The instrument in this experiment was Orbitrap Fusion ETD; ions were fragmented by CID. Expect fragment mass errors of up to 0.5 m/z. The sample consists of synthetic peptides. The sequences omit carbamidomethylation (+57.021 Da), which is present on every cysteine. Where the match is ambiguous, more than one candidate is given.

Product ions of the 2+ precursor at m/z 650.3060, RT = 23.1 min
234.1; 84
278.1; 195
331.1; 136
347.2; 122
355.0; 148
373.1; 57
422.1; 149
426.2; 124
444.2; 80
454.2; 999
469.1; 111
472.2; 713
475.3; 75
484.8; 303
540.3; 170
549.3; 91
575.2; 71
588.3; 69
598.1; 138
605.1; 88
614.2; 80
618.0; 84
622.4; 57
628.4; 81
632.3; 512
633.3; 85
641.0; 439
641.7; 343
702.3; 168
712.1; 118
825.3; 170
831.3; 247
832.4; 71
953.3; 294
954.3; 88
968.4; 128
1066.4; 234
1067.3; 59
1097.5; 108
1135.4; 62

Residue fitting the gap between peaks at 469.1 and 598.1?
The step is 129.0; glutamate (E) has residue mass 129.0 and matches it.

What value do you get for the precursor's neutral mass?
The calculation (m/z − 1.00728) × 2 returns 1298.597 Da.

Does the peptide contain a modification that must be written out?
Yes, modified as follows: acetylation on the N-terminus.

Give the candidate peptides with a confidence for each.
1. [Acetyl]-CEHENLQLSK (90%)

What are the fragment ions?
234.1 (y2) | 347.2 (y3) | 475.3 (y4) | 588.3 (y5) | 702.3 (y6) | 831.3 (y7) | 968.4 (y8) | 484.8 (y8^2+) | 1097.5 (y9) | 549.3 (y9^2+) | 469.1 (b3) | 598.1 (b4) | 712.1 (b5) | 825.3 (b6) | 953.3 (b7) | 1066.4 (b8) | 540.3 (y9-18^2+) | 1135.4 (b9-18) | 641.0 (precursor-18^2+) | 832.4 (y7 isotope) | 954.3 (b7 isotope) | 1067.3 (b8 isotope)

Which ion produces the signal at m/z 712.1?
Ion: b5. m/z: 712.1. Corresponds to the first 5 residues (CEHEN), charge 1+.